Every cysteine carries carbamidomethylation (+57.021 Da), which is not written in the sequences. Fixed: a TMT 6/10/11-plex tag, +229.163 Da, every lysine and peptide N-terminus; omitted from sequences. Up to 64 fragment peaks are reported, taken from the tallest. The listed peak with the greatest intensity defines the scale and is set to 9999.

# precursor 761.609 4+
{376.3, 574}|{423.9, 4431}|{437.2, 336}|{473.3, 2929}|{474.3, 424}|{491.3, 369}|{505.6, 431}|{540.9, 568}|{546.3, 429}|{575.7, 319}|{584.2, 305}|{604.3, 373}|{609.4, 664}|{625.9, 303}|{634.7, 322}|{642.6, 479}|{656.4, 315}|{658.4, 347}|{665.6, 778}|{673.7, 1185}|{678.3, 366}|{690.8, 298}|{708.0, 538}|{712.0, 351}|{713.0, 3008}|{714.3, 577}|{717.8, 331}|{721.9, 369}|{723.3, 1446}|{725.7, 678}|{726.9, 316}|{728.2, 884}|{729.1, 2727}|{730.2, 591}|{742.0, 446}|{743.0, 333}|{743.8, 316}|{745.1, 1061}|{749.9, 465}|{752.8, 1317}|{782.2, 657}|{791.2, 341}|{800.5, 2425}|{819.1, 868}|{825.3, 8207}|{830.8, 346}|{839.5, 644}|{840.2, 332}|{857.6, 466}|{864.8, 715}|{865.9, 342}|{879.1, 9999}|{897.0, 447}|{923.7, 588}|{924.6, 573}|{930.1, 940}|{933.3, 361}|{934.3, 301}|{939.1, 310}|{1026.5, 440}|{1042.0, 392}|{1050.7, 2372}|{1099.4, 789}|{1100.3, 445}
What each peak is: 376.3 = y1 | 423.9 = b5^2 | 473.3 = y2 | 474.3 = y2 isotope | 656.4 = y4-H3PO4 | 723.3 = y10^2 | 800.5 = b12^2 | 825.3 = b20-H3PO4^3 | 1050.7 = y17-H3PO4^2 | 1099.4 = y17^2
Top hit: RFPTDYASTSEDEFGSNRNS[Phospho]PK
Assignment confidence: 70%
Alternatives: RFPTDYASTSEDEFGS[Phospho]NRNSPK (25%)
Localization is not certain.
Protein's organism: Homo sapiens; Neutral mass: 3042.407 Da

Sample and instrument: Sample: Homo sapiens. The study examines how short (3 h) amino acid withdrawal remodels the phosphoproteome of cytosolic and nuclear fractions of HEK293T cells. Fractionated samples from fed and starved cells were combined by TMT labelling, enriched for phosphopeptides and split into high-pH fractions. Sample details: strain: HEK293T; material: cells; extract: phosphopeptide enrichment (Fe-NTA); fraction: 5. The proteins had been digested by trypsin. The instrument in this experiment was Orbitrap Fusion Lumos; ions were fragmented by CID. Expect fragment mass errors of up to 0.5 m/z.